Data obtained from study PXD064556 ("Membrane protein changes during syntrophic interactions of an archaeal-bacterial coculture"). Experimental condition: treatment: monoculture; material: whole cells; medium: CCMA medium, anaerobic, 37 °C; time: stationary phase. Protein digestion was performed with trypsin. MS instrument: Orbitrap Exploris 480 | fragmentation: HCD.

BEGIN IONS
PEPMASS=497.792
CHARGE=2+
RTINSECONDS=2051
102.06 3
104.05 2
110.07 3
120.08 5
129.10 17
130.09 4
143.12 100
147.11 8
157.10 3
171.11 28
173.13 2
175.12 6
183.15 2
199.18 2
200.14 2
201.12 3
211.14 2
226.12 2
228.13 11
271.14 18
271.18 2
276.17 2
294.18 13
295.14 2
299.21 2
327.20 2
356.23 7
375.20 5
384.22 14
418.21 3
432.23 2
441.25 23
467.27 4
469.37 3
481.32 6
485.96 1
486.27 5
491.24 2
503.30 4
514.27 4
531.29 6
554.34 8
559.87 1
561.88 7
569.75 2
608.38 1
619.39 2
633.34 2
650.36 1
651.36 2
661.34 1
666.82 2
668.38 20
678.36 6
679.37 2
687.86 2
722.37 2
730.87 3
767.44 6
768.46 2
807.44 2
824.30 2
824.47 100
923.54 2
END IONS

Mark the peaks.
m/z 147.11: y1 +K
m/z 294.18: y2 +F
m/z 668.38: y5 +NIF
m/z 767.44: y6 +V
m/z 384.22: y6++
m/z 824.47: y7 +G
m/z 923.54: y8 +V
m/z 171.11: b2 +AV
m/z 228.13: b3 +G
m/z 327.20: b4 +V
m/z 441.25: b5 +N
m/z 129.10: y1-H2O
m/z 130.09: y1-NH3
m/z 276.17: y2-H2O
m/z 651.36: y5-NH3
m/z 807.44: y7-NH3
m/z 143.12: a2
m/z 200.14: a3
m/z 299.21: a4
m/z 157.10: internal VG
m/z 271.14: internal GVN
m/z 295.14: internal FF
m/z 375.20: internal NIF
m/z 120.08: F immonium

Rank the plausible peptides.
AVGVNIFFK (0.99)